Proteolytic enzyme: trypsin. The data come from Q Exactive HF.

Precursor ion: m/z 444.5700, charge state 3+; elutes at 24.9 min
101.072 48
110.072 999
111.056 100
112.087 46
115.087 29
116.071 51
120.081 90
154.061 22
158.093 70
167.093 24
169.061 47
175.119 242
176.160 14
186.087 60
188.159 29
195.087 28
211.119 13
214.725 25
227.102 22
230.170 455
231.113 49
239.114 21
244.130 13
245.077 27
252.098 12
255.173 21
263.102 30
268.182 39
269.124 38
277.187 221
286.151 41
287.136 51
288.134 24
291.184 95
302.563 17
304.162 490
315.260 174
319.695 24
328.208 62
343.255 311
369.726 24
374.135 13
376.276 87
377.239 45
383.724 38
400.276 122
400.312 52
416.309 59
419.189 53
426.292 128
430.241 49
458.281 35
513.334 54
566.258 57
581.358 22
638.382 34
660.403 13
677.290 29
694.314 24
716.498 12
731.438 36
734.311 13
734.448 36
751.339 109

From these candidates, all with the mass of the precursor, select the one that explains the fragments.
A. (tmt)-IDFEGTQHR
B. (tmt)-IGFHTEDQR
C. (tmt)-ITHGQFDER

Answer: C ((tmt)-ITHGQFDER). Matching b and y ions: 3 for A, 3 for B and 12 for C.

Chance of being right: 99%
Peak labels: [(175.119, "y1+ +R"), (304.162, "y2+ +E"), (419.189, "y3+ +D"), (566.258, "y4+ +F"), (694.314, "y5+ +Q"), (751.339, "y6+ +G"), (343.255, "b1+ +(tmt)-I"), (581.358, "b3+ +TH"), (291.184, "b3++"), (638.382, "b4+ +G"), (319.695, "b4++"), (383.724, "b5++ +Q"), (158.093, "y1-NH3+"), (286.151, "y2-H2O+"), (287.136, "y2-NH3+"), (677.290, "y5-NH3+"), (734.311, "y6-NH3+"), (426.292, "b2-H2O+"), (315.260, "a1+"), (416.309, "a2+"), (167.093, "int. HG-CO"), (186.087, "int. GQ"), (195.087, "int. HG"), (211.119, "int. TH-CO"), (239.114, "int. TH"), (245.077, "int. DE"), (263.102, "int. FD"), (101.072, "imm Q"), (110.072, "imm H"), (112.087, "imm R-NH3"), (120.081, "imm F"), (230.170, "intact tag")]